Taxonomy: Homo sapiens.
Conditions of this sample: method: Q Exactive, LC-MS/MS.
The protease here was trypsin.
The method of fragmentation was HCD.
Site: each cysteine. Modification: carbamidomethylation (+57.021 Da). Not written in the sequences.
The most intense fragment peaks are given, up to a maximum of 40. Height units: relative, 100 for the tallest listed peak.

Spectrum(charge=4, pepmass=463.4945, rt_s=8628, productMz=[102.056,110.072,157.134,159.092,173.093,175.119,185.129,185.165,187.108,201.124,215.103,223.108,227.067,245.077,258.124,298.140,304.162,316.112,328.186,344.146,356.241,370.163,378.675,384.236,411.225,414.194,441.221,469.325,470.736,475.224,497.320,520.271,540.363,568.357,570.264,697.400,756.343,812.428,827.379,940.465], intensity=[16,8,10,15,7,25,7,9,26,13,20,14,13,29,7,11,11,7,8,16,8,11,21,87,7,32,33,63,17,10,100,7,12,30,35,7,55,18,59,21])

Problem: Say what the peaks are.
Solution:
ion	m/z
Imm-E	102.056
Imm-H	110.072
internal LA-CO	157.134
Imm-W	159.092
y_1+	175.119
internal LA	185.129
internal DV-CO	187.108
internal DV	215.103
internal ED-H2O	227.067
internal ED	245.077
internal AW	258.124
y_2+	304.162
internal AED	316.112
internal DVL	328.186
internal EDV	344.146
a_3+	356.241
y_5-NH3++	370.163
y_5++	378.675
b_3+	384.236
y_6++	414.194
y_3+	441.221
a_4+	469.325
y_7++	470.736
b_4+	497.320
y_8++	520.271
a_5+	540.363
b_5+	568.357
y_4+	570.264
b_6+	697.400
y_5+	756.343
b_7+	812.428
y_6+	827.379
y_7+	940.465

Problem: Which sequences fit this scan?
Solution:
* RINLAEDVLAWEHER [99%]

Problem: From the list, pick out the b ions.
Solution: b3, b4, b5, b6 and b7.